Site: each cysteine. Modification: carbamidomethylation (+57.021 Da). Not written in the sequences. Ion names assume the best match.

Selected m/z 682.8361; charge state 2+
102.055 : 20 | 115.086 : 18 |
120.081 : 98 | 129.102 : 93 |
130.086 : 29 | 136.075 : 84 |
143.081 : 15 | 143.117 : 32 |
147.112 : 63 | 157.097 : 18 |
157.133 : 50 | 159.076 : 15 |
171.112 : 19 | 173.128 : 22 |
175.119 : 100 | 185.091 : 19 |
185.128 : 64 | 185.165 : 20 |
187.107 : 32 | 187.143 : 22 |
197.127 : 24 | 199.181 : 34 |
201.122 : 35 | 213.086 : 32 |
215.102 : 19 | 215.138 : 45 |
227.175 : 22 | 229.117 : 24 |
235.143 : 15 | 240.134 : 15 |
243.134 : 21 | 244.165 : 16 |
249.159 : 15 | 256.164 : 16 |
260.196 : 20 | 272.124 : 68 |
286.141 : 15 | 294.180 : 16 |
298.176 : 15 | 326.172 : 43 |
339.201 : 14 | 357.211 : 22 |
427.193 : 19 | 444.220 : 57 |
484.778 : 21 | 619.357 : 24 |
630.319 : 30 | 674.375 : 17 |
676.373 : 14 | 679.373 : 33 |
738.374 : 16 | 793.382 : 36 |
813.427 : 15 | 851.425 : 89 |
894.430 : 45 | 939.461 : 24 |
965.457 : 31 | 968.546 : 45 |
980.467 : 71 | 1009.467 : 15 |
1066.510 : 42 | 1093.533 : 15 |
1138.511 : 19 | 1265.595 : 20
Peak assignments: 175.119 (y1), 129.102 (a2), 851.425 (y7), 136.075 (Imm-Y), 980.467 (y8), 272.124 (b3), 679.373 (y5), 102.055 (Imm-E), 1265.595 (y11), 157.097 (b2), 286.141 (int(GDL))
Leading candidate: VGDLEGDEVLYR [0.99]
Monoisotopic mass: 1363.6620 Da
Precursor mass error: -3.2 ppm
Intensity explained: 29%
Stretches of unproven order: G6-D7, E8-Y11

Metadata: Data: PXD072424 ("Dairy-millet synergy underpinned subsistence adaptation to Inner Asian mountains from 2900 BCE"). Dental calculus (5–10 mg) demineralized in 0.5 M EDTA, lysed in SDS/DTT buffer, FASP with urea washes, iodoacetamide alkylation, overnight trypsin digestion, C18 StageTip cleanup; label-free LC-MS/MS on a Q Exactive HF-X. Recorded for this sample: organism: Homo sapiens; material: dental calculus; extract: EDTA demineralization, FASP tryptic digest. Digestion enzyme: trypsin.